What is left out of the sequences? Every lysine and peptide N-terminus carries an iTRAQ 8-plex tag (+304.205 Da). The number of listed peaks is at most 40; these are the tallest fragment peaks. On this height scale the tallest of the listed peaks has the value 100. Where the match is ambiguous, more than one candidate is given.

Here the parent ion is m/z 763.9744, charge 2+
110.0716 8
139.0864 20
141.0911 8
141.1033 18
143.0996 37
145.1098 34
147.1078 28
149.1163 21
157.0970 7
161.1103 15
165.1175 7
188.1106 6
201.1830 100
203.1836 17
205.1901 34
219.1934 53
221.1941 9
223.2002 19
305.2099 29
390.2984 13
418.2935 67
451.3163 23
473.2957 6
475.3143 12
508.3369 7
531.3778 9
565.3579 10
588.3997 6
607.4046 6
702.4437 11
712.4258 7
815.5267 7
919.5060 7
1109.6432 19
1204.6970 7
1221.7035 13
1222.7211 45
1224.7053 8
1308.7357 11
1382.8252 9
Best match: IGLNLFNK
Match confidence: very high
Close rivals: nothing close
Modified residues: only the fixed ones
Mass error: -6.5 ppm
Precursor neutral mass: 1525.934 Da
Peak identities:
305.2099,whole tag
390.2984,a1
418.2935,b1
451.3163,y1
475.3143,b2
565.3579,y2
588.3997,b3
702.4437,b4
712.4258,y3
815.5267,b5
1109.6432,y7

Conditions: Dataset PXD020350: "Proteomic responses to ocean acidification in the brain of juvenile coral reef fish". The sample was obtained from Acanthochromis polyacanthus. Sample details: material: whole brain; time: juvenile, 5 weeks old; extract: protein, tryptic peptides, SCX fractionated; mixed channels: control and elevated CO2 (short-term, long-term, inter-generational) for sensitive and tolerant parental phenotypes. Enzymatic digestion was performed using trypsin. Instrument: Q Exactive HF.